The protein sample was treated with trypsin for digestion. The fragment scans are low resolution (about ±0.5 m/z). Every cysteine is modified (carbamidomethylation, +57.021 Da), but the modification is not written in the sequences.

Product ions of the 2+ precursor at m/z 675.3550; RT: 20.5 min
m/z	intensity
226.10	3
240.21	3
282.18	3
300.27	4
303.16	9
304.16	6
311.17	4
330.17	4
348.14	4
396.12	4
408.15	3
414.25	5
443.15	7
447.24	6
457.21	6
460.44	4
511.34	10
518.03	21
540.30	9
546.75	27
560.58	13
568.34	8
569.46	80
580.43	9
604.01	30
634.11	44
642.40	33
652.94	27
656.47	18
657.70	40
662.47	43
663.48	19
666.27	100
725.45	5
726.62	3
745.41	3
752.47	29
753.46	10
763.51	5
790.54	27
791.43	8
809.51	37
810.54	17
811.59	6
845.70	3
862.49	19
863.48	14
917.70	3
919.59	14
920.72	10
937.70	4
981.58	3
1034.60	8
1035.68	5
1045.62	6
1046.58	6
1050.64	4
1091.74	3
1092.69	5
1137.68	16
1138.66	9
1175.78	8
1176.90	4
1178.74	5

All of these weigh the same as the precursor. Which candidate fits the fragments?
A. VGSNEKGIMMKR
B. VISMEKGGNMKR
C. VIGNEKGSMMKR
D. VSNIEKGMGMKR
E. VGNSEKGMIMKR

The answer is B. A count of matched b and y ions gives 3 for A, 13 for B, 5 for C, 3 for D and 4 for E.

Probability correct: 99%
Peaks accounted for: y6 at 662.47, y7 at 790.54, y8 at 919.59, y8++ at 460.44, y9 at 1050.64, y10 at 1137.68, y10++ at 569.46, b3 at 300.27, b7 at 745.41, b11 at 1175.78, y10-H2O++ or b5 at 560.58, parent-H2O++ at 666.27, y6 iso1 at 663.48, y7 iso1 at 791.43, y8 iso1 at 920.72, y10 iso1 at 1138.66, b11 iso1 at 1176.90